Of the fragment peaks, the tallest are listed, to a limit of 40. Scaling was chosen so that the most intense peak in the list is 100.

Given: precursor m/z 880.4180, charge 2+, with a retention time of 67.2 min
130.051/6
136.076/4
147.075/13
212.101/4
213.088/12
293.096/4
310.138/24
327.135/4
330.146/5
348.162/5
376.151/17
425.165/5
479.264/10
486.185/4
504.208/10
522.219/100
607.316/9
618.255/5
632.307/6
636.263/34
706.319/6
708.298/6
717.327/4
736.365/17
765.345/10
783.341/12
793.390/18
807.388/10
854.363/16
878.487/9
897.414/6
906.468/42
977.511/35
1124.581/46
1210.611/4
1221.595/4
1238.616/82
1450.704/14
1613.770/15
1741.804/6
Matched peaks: 147.075 y1 +Q, 310.138 y2 +Y, 425.165 y3 +D, 522.219 y4 +P, 636.263 y5 +N, 783.341 y6 +F, 854.363 y7 +A, 479.264 b4, 607.316 b5 +Q, 736.365 b6 +E, 793.390 b7 +G, 906.468 b8 +I, 977.511 b9 +A, 1124.581 b10 +F, 1238.616 b11 +N, 1450.704 b13 +PD, 1613.770 b14 +Y, 807.388 b14²⁺, 130.051 y1-NH3, 504.208 y4-H2O, 618.255 y5-H2O, 1221.595 b11-NH3, 717.327 b13-NH3²⁺, 212.101 internal NP, 213.088 internal PD, 376.151 internal PDY, 136.076 Imm-Y
Suggested sequence: DLIHQEGIAFNPDYQ (confident, 99%)
Mass error: +0.1 ppm | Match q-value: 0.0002 | Measured neutral mass: 1758.821 Da | Order not shown by the fragments: D1-H4

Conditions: Experimental condition: organism: Hordeum vulgare; material: seed embryo; extract: phosphopeptide enrichment (HAMMOC). Protein cleavage by trypsin. Spectrometer: TripleTOF 5600.